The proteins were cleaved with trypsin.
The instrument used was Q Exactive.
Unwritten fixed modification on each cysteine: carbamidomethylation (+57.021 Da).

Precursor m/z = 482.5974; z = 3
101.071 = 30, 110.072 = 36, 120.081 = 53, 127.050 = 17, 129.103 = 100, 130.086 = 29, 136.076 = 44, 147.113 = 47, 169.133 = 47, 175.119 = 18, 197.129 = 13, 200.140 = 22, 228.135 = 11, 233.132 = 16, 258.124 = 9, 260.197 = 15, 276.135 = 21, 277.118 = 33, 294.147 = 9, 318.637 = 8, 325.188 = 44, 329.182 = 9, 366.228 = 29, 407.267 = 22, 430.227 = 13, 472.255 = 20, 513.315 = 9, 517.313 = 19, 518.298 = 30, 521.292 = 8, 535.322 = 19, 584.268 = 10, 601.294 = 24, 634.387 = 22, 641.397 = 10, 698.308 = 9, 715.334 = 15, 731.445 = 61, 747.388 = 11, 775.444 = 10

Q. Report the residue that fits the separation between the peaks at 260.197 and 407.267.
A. Measured gap 147.070 versus residue mass 147.068: a match to phenylalanine (F).

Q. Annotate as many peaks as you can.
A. y1 147.113, y2 260.197, y3 407.267, y4 535.322, y5 634.387, y6 731.445, y6²⁺ 366.228, b2 200.140, b3 329.182, b4 430.227, b6 601.294, b7 715.334, y1-H2O 129.103, y1-NH3 130.086, y4-H2O 517.313, y4-NH3 518.298, b6-NH3 584.268, b7-NH3 698.308, internal PV-CO 169.133, internal PV 197.129, internal VQ 228.135, internal QF 276.135, internal PVQ 325.188, internal PVQF 472.255, Q immonium 101.071, F immonium 120.081

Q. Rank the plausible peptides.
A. KAETNGNPVQFLK (confidence 99%)

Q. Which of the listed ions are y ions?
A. y1, y2, y3, y4, y5 and y6.

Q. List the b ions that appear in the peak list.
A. b2, b3, b4, b6 and b7.